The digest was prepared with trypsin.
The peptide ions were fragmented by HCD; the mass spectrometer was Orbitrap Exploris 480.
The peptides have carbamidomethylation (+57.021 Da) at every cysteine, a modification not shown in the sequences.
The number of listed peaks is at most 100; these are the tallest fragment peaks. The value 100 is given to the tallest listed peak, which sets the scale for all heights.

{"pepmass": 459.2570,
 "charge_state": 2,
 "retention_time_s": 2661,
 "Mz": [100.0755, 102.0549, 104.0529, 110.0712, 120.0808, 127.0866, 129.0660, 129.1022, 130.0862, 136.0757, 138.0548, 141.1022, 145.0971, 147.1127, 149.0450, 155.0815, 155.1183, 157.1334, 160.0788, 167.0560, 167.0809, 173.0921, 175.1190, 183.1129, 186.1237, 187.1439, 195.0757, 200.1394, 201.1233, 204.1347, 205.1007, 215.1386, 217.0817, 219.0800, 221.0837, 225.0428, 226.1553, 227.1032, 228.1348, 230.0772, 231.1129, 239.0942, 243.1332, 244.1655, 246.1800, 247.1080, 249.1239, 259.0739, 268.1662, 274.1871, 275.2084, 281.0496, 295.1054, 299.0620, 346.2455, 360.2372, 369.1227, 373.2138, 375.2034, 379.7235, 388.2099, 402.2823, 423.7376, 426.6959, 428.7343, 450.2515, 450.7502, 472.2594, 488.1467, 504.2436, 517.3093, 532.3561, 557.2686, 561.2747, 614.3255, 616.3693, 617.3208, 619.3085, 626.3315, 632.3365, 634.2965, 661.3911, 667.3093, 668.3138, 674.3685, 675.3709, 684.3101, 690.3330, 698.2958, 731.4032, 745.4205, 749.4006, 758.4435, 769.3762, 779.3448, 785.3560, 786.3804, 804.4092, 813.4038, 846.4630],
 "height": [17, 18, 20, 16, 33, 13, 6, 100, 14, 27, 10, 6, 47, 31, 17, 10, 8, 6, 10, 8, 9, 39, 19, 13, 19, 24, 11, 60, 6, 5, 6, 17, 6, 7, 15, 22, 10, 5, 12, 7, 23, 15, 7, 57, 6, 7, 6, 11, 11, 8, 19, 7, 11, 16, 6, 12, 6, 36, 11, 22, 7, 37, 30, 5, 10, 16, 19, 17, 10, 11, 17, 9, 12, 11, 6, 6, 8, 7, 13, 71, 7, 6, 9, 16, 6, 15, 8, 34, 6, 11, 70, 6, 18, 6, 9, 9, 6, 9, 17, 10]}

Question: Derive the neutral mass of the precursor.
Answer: (m/z − 1.00728) × 2 = 916.499 Da.

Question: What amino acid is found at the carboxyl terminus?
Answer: Lysine (K)

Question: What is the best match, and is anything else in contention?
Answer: ATLDDVRK (high, 99%)

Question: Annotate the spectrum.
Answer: {"129.1022": "y1-H2O", "130.0862": "y1-NH3", "145.0971": "a2", "147.1127": "y1", "155.0815": "b2-H2O", "173.0921": "b2", "268.1662": "b3-H2O", "373.2138": "y6^2", "402.2823": "y3", "423.7376": "y7^2", "450.2515": "precursor-H2O^2", "517.3093": "y4", "614.3255": "y5-H2O", "632.3365": "y5", "745.4205": "y6", "846.4630": "y7"}